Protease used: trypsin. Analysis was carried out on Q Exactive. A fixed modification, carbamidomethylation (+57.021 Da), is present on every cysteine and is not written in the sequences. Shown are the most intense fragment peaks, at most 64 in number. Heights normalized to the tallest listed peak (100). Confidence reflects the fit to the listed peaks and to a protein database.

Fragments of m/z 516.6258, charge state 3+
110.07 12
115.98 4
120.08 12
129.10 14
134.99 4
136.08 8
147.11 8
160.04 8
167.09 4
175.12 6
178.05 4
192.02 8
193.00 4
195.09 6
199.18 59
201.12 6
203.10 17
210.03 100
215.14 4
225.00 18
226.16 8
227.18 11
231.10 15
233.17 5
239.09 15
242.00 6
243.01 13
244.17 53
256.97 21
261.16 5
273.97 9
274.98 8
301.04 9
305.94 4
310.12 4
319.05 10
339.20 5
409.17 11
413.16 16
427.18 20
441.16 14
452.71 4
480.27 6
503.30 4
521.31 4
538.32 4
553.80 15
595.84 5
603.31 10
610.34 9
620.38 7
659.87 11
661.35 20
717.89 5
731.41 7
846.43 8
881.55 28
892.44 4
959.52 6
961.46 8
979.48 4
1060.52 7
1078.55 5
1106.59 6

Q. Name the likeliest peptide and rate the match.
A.
1. LIMDGHPIQLSVPK, confident

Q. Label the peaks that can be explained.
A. 110.07: imm. H, 129.10: y1-18, 147.11: y1, 199.18: a2, 226.16: y2-18, 227.18: b2, 244.17: y2, 310.12: internal DGH, 339.20: internal PIQ, 441.16: internal MDGH, 538.32: y10^2+, 595.84: y11^2+, 661.35: y12^2+, 717.89: y13^2+, 881.55: y8

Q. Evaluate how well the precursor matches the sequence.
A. The calculated m/z equals 516.6253; accordingly, the error equals +0.9 ppm.